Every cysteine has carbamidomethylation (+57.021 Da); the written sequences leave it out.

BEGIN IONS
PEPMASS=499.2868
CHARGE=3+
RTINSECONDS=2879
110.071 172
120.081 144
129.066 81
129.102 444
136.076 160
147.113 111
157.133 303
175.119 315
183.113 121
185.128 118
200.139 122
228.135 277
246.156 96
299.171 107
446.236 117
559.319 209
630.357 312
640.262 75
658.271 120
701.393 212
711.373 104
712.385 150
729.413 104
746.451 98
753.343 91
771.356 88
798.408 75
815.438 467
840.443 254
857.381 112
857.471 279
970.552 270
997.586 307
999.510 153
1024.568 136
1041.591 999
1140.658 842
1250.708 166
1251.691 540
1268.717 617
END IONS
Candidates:
#1 AGVQVAIQNGGGLRR - confident, 99%
Mods: none; Precursor mass error: +0.4 ppm; Matched intensity: 58%; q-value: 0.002; Observed mass: 1494.839 Da
Ion assignments:
129.066  b2
157.133  int. AI-CO
175.119  y1
185.128  int. AI
200.139  a3
228.135  b3
299.171  int. QVA
712.385  y7-NH3
729.413  y7
840.443  y8-NH3
857.471  y8
970.552  y9
1024.568  y10-NH3
1041.591  y10
1140.658  y11
1251.691  y12-NH3
1268.717  y12

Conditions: Proteins were digested with trypsin. Instrument = Orbitrap Exploris 480.